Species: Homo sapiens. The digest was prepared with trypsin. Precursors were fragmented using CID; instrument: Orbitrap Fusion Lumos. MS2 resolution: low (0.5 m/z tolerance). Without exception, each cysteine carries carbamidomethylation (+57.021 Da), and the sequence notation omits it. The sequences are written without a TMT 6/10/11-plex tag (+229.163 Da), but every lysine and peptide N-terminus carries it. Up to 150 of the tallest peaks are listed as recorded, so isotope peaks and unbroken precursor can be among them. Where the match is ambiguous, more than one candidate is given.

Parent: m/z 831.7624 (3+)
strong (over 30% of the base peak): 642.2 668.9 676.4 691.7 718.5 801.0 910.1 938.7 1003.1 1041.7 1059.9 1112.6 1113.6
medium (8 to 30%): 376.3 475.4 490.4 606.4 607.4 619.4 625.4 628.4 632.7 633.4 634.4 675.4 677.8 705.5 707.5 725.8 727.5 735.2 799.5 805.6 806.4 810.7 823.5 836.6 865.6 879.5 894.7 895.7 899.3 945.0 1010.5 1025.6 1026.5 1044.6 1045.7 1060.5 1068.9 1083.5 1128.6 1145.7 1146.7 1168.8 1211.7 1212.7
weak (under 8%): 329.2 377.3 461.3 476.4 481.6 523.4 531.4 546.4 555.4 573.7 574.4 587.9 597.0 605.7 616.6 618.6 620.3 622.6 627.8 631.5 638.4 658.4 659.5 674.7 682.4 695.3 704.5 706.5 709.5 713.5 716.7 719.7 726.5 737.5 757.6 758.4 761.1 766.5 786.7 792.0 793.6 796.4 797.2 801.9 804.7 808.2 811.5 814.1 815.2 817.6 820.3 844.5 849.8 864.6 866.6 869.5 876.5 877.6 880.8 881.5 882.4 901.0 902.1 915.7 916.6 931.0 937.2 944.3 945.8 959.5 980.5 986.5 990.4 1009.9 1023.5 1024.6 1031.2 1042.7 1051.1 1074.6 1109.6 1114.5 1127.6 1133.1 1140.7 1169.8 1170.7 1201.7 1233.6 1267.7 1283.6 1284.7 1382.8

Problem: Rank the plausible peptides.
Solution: VWIESAETHVSCCVMVK - high

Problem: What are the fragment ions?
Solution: b_1 = 329.2; y_1 = 376.3; y_1 iso1 = 377.3; y_2 = 475.4; y_2 iso1 = 476.4; y_3 or y_8^2+ = 606.4; b_3 = 628.4; b_9^2+ = 642.2; b_10^2+ = 691.7; y_4 = 705.5; y_4 iso1 = 706.5; y_10^2+ or b_11-H2O^2+ = 725.8; b_11^2+ = 735.2; b_4 = 757.6; b_4 iso1 = 758.4; b_5 = 844.5; y_5 = 865.6; y_5 iso1 = 866.6; y_6 = 1025.6; b_7 = 1044.6; b_16^2+ = 1059.9; y_16^2+ = 1083.5; y_7 = 1112.6; y_7 iso1 = 1113.6; b_8 = 1145.7; b_8 iso1 = 1146.7; y_8 = 1211.7